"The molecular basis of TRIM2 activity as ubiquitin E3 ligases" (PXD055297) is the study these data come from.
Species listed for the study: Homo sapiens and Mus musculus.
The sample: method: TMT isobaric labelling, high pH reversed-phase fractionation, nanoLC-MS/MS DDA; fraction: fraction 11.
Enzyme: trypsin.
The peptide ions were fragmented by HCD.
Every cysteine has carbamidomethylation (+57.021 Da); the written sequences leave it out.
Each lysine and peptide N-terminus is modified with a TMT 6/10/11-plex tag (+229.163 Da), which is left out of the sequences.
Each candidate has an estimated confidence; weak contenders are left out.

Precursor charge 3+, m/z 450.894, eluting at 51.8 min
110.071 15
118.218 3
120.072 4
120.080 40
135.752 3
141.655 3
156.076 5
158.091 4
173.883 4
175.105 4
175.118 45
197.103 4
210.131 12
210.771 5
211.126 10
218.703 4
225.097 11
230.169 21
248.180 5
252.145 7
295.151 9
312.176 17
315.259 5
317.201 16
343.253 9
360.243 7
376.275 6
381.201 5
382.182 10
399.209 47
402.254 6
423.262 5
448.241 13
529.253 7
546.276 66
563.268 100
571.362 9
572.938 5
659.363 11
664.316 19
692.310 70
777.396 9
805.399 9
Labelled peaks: b3+ at 563.27 | b4+ at 692.31 | y4+ at 546.28 | y3+ at 399.21 | y1+ at 175.12 | immonium F at 120.08 | cleaved tag at 230.17 | a4+ at 664.32 | y2+ at 312.18 | b1+ at 317.20 | immonium H at 110.07 | b2+ at 448.24 | int SH at 225.10 | y5+ at 659.36 | y3-NH3+ at 382.18 | b5+ at 805.40 | a5+ at 777.40 | y2-NH3+ at 295.15 | y4-NH3+ at 529.25 | y3-H2O+ at 381.20 | y1-NH3+ at 158.09 | int SH-CO at 197.10
Peptide candidates:
* SMDELFSHR [0.99]
Mods: only the fixed ones; Molecular formula: C55[13C]4H92N15[15N]O18S; Matched intensity: 82%; Peptide ends: one end was not made by the enzyme; Order taken from the database: none